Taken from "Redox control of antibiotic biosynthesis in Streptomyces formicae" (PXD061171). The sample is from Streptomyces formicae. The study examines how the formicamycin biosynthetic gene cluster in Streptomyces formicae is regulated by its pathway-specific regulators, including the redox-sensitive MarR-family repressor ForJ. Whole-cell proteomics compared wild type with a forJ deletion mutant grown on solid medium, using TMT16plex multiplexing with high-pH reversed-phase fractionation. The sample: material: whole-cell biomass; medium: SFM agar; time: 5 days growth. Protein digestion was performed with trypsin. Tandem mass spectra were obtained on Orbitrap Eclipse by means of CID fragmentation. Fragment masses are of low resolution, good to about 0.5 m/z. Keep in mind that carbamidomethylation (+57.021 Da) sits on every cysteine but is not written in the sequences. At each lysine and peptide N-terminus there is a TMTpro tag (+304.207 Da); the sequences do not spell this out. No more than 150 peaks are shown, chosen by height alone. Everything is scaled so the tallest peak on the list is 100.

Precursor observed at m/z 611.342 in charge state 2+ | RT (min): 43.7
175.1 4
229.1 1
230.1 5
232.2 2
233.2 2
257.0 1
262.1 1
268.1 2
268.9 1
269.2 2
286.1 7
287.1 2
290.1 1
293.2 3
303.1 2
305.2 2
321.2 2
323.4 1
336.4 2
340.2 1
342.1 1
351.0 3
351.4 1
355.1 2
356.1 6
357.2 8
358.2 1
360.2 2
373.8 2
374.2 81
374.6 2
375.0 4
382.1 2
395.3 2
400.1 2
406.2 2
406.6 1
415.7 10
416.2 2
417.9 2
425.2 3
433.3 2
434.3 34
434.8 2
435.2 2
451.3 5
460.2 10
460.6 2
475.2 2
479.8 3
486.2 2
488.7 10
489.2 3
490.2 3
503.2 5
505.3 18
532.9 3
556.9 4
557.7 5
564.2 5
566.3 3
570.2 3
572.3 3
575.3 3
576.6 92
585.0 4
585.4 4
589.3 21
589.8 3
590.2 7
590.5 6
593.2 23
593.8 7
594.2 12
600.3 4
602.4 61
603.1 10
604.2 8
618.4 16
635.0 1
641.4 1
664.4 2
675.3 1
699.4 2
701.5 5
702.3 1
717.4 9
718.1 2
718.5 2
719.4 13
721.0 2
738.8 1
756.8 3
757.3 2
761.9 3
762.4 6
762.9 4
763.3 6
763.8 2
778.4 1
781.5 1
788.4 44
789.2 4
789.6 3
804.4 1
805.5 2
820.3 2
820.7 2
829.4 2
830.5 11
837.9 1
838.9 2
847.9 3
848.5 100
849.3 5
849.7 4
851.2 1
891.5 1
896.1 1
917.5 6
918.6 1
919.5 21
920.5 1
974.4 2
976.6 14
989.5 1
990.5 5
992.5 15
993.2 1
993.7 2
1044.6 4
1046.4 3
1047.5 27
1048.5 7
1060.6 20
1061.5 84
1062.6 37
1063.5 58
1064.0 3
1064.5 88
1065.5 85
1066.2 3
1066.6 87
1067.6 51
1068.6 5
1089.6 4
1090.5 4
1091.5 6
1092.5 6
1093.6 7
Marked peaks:
m/z 848.5: b5
m/z 374.2: y4
m/z 602.4: precursor-H2O^2+
m/z 788.4: y8
m/z 434.3: b1
m/z 1047.5: b8
m/z 919.5: b6
m/z 505.3: b2
m/z 618.4: b3
m/z 976.6: b7
m/z 719.4: b4
m/z 830.5: b5-H2O
m/z 603.1: precursor-NH3^2+
m/z 717.4: y7
m/z 357.2: y4-NH3
m/z 286.1: y3-NH3
m/z 1048.5: b8 13C
m/z 849.3: b5 13C
m/z 701.5: b4-H2O
m/z 503.2: y5
m/z 175.1: y1
m/z 789.2: y8 13C
m/z 600.3: b3-H2O
m/z 699.4: y7-H2O
m/z 358.2: y4-NH3 13C
m/z 920.5: b6 13C
Peptide candidates: {"EALTEAGAR": "99%"}
Elemental formula: C45[13C]7H89N13[15N]2O18
Matched intensity: 34%
Bonds covered: 8 of 8
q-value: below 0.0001
Taxon: Streptomyces formicae
Order not shown by the fragments: none